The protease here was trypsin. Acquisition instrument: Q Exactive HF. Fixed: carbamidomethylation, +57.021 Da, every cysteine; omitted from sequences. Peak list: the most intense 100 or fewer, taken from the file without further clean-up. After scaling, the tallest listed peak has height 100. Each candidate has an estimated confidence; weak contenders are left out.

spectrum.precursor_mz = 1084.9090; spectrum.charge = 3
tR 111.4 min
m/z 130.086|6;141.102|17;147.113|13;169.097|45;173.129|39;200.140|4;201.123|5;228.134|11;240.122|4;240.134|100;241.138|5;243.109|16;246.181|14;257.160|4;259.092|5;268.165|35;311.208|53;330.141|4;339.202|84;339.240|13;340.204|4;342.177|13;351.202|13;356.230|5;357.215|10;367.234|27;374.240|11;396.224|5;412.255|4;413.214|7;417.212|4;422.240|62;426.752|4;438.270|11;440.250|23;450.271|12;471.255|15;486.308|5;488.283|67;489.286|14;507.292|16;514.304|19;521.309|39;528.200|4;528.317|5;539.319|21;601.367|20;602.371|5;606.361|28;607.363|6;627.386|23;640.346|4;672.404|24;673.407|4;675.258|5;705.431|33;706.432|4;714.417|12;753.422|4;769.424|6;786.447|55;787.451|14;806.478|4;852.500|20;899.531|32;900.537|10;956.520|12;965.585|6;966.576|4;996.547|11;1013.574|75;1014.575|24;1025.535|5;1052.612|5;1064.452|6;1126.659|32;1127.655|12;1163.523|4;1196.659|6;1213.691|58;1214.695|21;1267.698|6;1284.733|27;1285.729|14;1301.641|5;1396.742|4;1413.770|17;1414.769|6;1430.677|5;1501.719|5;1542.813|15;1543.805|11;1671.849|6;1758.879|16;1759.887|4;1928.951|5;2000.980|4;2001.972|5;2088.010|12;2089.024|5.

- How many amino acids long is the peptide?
  Its length is 32 residues.

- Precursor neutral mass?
  First m/z − 1.00728, then × 3: 3251.705 Da.

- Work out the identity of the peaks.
  147.11: y1, 246.18: y2, 374.24: y3, 488.28: y4, 601.37: y5, 672.40: y6, 786.45: y7, 899.53: y8, 450.27: y8^2+, 1013.57: y9, 507.29: y9^2+, 1126.66: y10, 1213.69: y11, 1284.73: y12, 1413.77: y13, 1542.81: y14, 1671.85: y15, 1758.88: y16, 2000.98: y19, 2088.01: y20, 201.12: b2, 440.25: b5, 539.32: b6, 806.48: b9, 1052.61: b11, 130.09: y1-NH3, 356.23: y3-H2O, 357.22: y3-NH3, 471.26: y4-NH3, 769.42: y7-NH3, 996.55: y9-NH3, 1196.66: y11-NH3, 1267.70: y12-NH3, 1396.74: y13-NH3, 351.20: b4-H2O, 422.24: b5-H2O, 521.31: b6-H2O, 173.13: a2, 412.26: a5, 141.10: int(PA-CO), 169.10: int(PA), 200.14: int(LN-CO), 228.13: int(LN), 240.13: int(PAA), 243.11: int(NQ), 259.09: int(EE), 268.17: int(VPA), 330.14: int(SGGQ), 339.20: int(VPAA), 342.18: int(NLN), 367.23: int(VPAV), 413.21: int(NLNA), 514.30: int(PAVVF), 627.39: int(PAVVFL), 241.14: int(PAA) iso1, 340.20: int(VPAA) iso1, 489.29: y4 iso1, 602.37: y5 iso1, 673.41: y6 iso1, 787.45: y7 iso1, 900.54: y8 iso1, 1014.58: y9 iso1, 1127.66: y10 iso1, 1214.70: y11 iso1, 1285.73: y12 iso1, 1414.77: y13 iso1, 1543.81: y14 iso1, 1759.89: y16 iso1, 2001.97: y19 iso1, 2089.02: y20 iso1

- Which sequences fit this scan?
  TVPAAVPAVVFLSGGQSEEEASLNLNAINQVK
Confidence: 0.99

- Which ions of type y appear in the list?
  y1, y2, y3, y4, y5, y6, y7, y8, y9, y10, y11, y12, y13, y14, y15, y16, y19 and y20.

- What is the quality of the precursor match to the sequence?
  Computed m/z 1084.9085, giving +0.4 ppm error.

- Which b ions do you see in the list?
  b2, b5, b6, b9 and b11.

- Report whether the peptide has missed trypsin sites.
  None.